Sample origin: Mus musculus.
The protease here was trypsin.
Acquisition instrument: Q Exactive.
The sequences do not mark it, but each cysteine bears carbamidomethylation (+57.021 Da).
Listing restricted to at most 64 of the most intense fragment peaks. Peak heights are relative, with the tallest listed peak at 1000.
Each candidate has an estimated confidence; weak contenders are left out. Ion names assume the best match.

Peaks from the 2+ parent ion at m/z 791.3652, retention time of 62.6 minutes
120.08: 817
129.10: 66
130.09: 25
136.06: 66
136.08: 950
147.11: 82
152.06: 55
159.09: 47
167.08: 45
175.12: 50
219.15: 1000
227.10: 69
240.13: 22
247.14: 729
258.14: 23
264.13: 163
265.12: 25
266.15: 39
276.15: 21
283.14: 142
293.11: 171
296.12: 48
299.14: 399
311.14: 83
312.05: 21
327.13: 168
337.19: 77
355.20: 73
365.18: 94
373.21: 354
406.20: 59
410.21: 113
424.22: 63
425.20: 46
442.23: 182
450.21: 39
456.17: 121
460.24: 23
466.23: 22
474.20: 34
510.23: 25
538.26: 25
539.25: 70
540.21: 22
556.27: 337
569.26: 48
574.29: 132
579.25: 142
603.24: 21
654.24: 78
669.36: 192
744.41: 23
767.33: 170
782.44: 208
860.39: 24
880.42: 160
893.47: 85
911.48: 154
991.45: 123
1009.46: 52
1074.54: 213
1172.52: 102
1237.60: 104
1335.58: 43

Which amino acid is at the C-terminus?
Lysine, symbol K.

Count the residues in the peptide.
12 residues.

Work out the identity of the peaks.
120.08 immonium F; 129.10 y1-18; 130.09 y1-17; 136.08 immonium Y; 147.11 y1; 219.15 a2; 227.10 int(PE); 247.14 b2; 258.14 y2-18; 265.12 int(YE-28); 276.15 y2; 283.14 int(FY-28); 293.11 int(YE); 299.14 int(YY-28); 311.14 int(FY); 327.13 int(YY); 355.20 y3-18; 373.21 y3; 406.20 int(YEI); 410.21 b3; 442.23 y4-98; 456.17 int(YYE); 474.20 int(FYY); 540.21 y4; 556.27 y5-98; 569.26 int(YYEI); 603.24 int(FYYE); 654.24 y5; 669.36 y6-98; 767.33 y6; 782.44 y7-98; 880.42 y7; 911.48 y8-98; 991.45 y8-18; 1009.46 y8; 1074.54 y9-98; 1172.52 y9; 1237.60 y10-98; 1335.58 y10

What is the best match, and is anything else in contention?
VFYYEILNS[Phospho]PEK, very high

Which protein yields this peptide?
14-3-3 protein beta/alpha (Ywhab, Q9CQV8), residues 178 to 189 (other genes whose proteins hold it: 1).

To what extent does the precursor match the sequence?
m/z (calc) = 791.3655; error = -0.3 ppm.

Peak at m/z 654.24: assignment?
The peak at m/z 654.24 is the ion y5, which here means the last 5 residues (NSPEK), charge 1+.

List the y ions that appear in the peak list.
y1, y2, y3, y4, y5, y6, y7, y8, y9 and y10.